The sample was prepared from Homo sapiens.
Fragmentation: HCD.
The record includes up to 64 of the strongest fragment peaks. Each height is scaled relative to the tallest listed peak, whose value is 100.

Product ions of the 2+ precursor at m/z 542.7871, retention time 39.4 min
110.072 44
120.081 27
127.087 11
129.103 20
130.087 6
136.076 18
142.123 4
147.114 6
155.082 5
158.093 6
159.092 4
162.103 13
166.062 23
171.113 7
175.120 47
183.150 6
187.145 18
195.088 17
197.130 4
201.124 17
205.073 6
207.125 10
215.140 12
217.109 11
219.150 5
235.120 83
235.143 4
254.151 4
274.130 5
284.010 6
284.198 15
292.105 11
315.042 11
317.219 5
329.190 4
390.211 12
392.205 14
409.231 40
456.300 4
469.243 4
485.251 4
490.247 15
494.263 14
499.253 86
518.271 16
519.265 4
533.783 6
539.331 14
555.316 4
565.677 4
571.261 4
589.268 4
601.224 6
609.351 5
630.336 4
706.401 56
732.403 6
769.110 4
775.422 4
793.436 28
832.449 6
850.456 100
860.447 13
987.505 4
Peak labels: 850.456 y8 | 235.120 b2 | 706.401 y6 | 175.120 y1 | 110.072 imm. H | 409.231 y3 | 793.436 y7 | 201.124 internal TV | 195.088 internal HG | 392.205 y3-NH3 | 494.263 y9 2+ | 217.109 b2-H2O | 207.125 a2 | 158.093 y1-NH3 | 832.449 y8-H2O | 533.783 precursor-H2O 2+ | 274.130 b3-H2O | 609.351 y5 | 775.422 y7-H2O | 197.130 internal VP | 485.251 y9-H2O 2+
Best match: PHGSPTVPHR
Confidence in the match: 99%
PTMs: none
Theoretical neutral mass: 1083.5574 Da
Error: +2.1 ppm
Share of listed intensity explained: 53%
Backbone bonds with an ion: 7 of 9
Protein: Protein fuzzy homolog (FUZ, Q9BT04)
Observed mass: 1083.560 Da